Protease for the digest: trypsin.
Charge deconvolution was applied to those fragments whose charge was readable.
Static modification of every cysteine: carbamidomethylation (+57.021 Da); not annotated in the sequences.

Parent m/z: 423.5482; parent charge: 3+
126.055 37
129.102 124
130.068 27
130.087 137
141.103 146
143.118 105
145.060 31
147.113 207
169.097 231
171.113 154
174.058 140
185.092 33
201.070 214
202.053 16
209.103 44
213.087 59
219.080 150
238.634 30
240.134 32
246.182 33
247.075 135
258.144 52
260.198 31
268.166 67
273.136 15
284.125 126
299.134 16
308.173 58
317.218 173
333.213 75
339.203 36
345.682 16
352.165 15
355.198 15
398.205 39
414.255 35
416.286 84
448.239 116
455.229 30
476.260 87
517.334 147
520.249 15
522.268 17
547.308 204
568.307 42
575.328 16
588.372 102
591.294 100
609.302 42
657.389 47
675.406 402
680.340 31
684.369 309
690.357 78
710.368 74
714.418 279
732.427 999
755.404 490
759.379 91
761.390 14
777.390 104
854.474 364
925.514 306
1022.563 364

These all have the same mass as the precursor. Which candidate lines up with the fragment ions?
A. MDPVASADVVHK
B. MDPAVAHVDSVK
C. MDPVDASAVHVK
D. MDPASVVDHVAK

B
The counts of b and y ions that match are 5 for A, 11 for B, 5 for C and 6 for D.

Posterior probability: 0.99
Peak assignments: 147.113 (y1), 246.182 (y2), 333.213 (y3), 448.239 (y4), 547.308 (y5), 684.369 (y6), 755.404 (y7), 854.474 (y8), 925.514 (y9), 1022.563 (y10), 247.075 (b2), 129.102 (y1-H2O), 130.087 (y1-NH3), 219.080 (a2), 268.166 (internal PAV), 284.125 (internal DPA), 308.173 (internal VAH), 339.203 (internal PAVA), 352.165 (internal HVD), 476.260 (internal PAVAH), 575.328 (internal PAVAHV)